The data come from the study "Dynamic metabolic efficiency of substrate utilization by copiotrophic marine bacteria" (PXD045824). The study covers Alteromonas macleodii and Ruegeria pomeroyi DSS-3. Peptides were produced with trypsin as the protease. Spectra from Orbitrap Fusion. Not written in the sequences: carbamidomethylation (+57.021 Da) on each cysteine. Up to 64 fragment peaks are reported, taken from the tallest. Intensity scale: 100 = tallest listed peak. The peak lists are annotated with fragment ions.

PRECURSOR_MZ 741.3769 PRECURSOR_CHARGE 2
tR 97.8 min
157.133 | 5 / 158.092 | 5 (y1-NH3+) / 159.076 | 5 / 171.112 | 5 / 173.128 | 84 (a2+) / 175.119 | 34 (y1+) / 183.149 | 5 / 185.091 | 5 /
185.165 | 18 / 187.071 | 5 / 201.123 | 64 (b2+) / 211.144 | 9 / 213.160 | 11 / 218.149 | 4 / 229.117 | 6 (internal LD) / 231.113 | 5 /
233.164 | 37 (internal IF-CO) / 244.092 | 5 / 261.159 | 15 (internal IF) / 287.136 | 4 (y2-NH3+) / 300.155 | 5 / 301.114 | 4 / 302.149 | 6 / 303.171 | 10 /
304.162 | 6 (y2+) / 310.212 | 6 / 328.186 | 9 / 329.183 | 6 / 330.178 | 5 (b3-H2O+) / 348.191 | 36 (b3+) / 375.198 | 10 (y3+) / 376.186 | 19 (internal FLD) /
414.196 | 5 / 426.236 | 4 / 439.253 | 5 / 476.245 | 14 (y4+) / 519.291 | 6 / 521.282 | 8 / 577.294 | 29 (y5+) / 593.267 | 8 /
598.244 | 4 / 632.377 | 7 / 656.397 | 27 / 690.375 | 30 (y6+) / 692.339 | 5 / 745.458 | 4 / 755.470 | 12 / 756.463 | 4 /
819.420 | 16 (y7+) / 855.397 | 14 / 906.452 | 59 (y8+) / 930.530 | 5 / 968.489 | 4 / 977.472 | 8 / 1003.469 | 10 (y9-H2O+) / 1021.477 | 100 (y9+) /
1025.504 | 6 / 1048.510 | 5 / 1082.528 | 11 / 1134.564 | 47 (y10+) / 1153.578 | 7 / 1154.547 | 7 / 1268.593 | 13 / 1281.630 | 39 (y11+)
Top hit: SIFLDSELTTAER [95%]; or SIFLDSELTATER [5%]
Modifications: none; Formula: C64H104N16O24; Share of listed intensity explained: 69%; Bond coverage: 11 of 12; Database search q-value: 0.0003; Protein: Agmatinase (speB-1, Q5LVU6); Protein positions: 2-14; Organism: Ruegeria pomeroyi
Likely co-fragmented peptide: VLDAGGLYVMASER (2+), giving 213.160 b2+, 328.186 b3+, 593.267 y5+, 692.339 y6+, 855.397 y7+, 968.489 y8+, 1025.504 y9+, 1082.528 y10+, 1268.593 y12+